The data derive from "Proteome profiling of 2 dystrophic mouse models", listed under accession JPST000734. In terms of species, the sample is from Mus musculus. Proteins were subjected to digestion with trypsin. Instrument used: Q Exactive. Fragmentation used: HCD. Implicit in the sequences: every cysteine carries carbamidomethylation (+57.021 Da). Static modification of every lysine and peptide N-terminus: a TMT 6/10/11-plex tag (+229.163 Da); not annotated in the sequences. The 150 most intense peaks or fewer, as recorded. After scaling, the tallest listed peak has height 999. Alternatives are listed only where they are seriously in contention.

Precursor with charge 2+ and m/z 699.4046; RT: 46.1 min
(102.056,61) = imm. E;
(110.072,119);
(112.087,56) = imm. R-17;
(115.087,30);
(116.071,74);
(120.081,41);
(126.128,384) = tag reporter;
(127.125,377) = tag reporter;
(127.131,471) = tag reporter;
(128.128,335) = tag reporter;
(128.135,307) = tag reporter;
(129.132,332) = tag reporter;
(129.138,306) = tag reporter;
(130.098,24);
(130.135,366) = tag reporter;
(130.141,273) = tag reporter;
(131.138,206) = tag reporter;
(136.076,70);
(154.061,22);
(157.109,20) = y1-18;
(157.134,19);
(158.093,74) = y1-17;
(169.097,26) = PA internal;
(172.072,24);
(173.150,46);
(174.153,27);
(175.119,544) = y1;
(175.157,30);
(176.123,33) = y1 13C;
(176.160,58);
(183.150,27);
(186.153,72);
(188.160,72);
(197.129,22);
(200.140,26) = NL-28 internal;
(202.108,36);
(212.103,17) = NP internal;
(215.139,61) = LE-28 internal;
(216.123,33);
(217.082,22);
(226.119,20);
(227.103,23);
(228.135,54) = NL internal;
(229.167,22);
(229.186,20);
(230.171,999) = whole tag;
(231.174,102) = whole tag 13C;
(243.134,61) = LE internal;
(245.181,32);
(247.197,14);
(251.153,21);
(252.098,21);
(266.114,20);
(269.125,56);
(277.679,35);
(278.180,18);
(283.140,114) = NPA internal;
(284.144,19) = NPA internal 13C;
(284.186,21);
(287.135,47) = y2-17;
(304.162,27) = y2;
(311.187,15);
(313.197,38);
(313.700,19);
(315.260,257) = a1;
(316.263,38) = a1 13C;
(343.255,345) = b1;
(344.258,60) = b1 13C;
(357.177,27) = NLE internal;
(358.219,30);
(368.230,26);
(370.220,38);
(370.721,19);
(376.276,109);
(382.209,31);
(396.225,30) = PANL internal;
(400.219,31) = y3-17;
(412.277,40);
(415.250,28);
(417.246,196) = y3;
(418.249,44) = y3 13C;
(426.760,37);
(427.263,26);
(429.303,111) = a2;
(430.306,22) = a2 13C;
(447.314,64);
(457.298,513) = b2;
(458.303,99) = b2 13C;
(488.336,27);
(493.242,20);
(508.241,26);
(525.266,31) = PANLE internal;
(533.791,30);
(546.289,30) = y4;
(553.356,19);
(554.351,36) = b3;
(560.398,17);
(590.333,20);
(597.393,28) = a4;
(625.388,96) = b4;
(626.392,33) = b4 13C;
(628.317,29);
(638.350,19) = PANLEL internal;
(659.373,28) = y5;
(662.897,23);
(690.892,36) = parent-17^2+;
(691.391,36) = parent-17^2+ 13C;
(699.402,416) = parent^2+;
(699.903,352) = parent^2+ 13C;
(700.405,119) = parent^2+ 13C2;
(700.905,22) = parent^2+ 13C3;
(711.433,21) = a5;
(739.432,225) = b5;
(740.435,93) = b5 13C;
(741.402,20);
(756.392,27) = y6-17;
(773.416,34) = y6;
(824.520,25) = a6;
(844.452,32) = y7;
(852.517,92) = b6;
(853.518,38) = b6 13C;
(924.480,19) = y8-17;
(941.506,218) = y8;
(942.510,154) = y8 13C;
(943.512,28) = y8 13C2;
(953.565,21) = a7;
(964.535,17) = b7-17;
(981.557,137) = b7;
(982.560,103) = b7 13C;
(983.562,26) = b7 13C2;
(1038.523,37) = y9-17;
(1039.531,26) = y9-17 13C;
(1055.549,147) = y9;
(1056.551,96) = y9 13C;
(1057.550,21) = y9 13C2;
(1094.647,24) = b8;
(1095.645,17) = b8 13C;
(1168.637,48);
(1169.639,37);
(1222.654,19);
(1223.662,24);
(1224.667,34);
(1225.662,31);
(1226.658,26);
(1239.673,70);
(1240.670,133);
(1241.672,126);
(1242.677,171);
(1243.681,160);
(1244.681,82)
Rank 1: LNPANLELER (very high, 99%)
Formula: C58[13C]4H105N16[15N]O19
Matched intensity: 78%
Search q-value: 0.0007
Measured neutral mass: 1396.795 Da
Residues whose order the peaks leave open: none